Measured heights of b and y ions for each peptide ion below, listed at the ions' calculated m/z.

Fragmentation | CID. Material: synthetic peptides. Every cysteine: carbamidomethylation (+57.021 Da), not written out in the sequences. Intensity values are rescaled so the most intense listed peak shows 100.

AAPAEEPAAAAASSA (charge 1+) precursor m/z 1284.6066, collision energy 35
569.257 5 b(6)
666.309 7 b(7)
716.357 29 y(9)
737.346 14 b(8)
808.384 26 b(9)
845.400 4 y(10)
879.421 42 b(10)
950.458 42 b(11)
974.443 2 y(11)
1021.495 62 b(12)
1108.527 32 b(13)
1142.532 100 y(13)
1195.559 38 b(14)
1213.570 2 y(14)

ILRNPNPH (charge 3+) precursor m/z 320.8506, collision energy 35
156.077 2 y(1)
227.175 9 b(2)
232.616 56 y(4)^2
249.163 4 b(4)^2
253.130 16 y(2)
289.638 2 y(5)^2
297.690 2 b(5)^2
354.711 14 b(6)^2
367.172 2 y(3)
367.688 79 y(6)^2
403.238 1 b(7)^2
424.230 100 y(7)^2
464.225 2 y(4)
497.319 22 b(4)

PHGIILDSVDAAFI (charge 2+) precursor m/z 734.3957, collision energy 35
279.170 19 y(2)
350.207 2 y(3)
405.224 5 b(4)
421.245 1 y(4)
518.309 11 b(5)
524.277 6 b(10)^2
536.271 5 y(5)
559.796 28 b(11)^2
595.314 69 b(12)^2
631.393 11 b(6)
635.340 3 y(6)
668.848 100 b(13)^2
685.869 2 y(13)^2
722.372 2 y(7)
746.420 12 b(7)
833.452 3 b(8)
837.399 3 y(8)
932.520 12 b(9)
950.483 4 y(9)
1047.547 11 b(10)
1063.567 2 y(10)
1118.584 11 b(11)
1189.621 67 b(12)
1336.690 2 b(13)

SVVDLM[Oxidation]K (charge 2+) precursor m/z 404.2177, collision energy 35
187.108 32 b(2)
286.176 4 b(3)
311.167 2 y(5)^2
522.259 9 y(4)
621.328 100 y(5)